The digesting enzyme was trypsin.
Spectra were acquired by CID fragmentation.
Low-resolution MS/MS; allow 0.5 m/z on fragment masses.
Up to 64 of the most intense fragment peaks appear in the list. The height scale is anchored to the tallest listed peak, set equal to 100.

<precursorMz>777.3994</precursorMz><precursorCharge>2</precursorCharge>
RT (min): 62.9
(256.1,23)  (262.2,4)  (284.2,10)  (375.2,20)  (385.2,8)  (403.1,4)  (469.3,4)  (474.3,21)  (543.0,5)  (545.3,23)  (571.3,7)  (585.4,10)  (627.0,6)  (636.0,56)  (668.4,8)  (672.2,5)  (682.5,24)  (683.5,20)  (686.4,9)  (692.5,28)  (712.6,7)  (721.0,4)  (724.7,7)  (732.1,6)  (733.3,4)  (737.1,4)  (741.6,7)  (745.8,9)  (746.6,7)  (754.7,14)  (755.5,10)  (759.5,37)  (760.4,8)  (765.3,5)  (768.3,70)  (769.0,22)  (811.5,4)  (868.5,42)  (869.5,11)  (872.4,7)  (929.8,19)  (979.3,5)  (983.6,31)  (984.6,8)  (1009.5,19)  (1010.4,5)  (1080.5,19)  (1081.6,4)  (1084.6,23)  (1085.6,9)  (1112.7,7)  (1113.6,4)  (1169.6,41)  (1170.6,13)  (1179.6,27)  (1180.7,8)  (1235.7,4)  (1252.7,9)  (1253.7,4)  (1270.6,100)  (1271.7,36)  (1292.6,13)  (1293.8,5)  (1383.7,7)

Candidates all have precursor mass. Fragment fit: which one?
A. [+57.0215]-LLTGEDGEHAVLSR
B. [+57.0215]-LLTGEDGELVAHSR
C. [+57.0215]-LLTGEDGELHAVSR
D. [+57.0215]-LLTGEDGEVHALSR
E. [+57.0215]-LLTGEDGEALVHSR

Answer: A ([+57.0215]-LLTGEDGEHAVLSR). Ion types: b and y; matched: 24 for A, 19 for B, 18 for C, 20 for D and 18 for E.

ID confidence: 85%
Fragment assignments:
256.1 a2
262.2 y2
284.2 b2
375.2 y3
385.2 b3
474.3 y4
545.3 y5
571.3 b5
585.4 y11++
636.0 y12++
668.4 b6-H2O
682.5 y6
686.4 b6
692.5 y13++
768.3 prec-H2O++
811.5 y7
868.5 y8
869.5 y8 isotope
872.4 b8
983.6 y9
984.6 y9 isotope
1009.5 b9
1010.4 b9 isotope
1080.5 b10
1081.6 b10 isotope
1112.7 y10
1113.6 y10 isotope
1169.6 y11
1170.6 y11 isotope
1179.6 b11
1180.7 b11 isotope
1270.6 y12
1271.7 y12 isotope
1292.6 b12
1383.7 y13